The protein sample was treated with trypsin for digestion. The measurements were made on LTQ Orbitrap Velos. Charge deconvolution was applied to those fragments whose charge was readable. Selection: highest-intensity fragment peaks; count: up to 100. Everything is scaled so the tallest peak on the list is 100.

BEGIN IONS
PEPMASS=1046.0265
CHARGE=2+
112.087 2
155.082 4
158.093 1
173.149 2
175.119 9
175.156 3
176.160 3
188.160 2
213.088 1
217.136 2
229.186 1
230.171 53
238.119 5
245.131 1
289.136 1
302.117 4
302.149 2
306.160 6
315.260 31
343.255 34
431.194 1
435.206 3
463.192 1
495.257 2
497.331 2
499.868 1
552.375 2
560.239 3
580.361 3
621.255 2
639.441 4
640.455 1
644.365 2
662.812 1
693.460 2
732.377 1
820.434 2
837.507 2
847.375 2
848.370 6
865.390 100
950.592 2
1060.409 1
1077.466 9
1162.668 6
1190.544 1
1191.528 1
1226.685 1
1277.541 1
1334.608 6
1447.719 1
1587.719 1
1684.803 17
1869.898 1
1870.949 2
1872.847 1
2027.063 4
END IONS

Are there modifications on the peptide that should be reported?
Yes. On the peptide: a TMT 6/10/11-plex tag on the N-terminus and oxidation on M4.

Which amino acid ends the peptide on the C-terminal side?
Arginine, written R.

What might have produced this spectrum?
[TMT6plex]-LPGM[Oxidation]IGSLPDPFGEEMR
How sure: 0.99

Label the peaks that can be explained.
112.087: imm(R-NH3)
155.082: int. PG
158.093: y1-NH3+
175.119: y1+
213.088: int. PD
217.136: int. PF-CO
230.171: whole tag
245.131: int. PF
289.136: y2-NH3+
302.117: int. PGM[Oxidation]
302.149: int. PFG
306.160: y2+
315.260: a1+
343.255: b1+
431.194: int. PFGE
435.206: y3+
497.331: b3+
560.239: int. PFGEE
644.365: b4+
837.507: b7-CH4SO+
847.375: y7-H2O+
848.370: y7-NH3+
865.390: y7+
950.592: b8-CH4SO+
1077.466: y9+
1162.668: b10-CH4SO+
1190.544: y10+
1334.608: y12+
1684.803: y16-CH4SO+

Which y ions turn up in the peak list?
y1, y2, y3, y7, y9, y10 and y12.

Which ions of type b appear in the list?
b1, b3 and b4.

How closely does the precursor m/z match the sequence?
Theoretical m/z 1046.0262; mass error +0.2 ppm.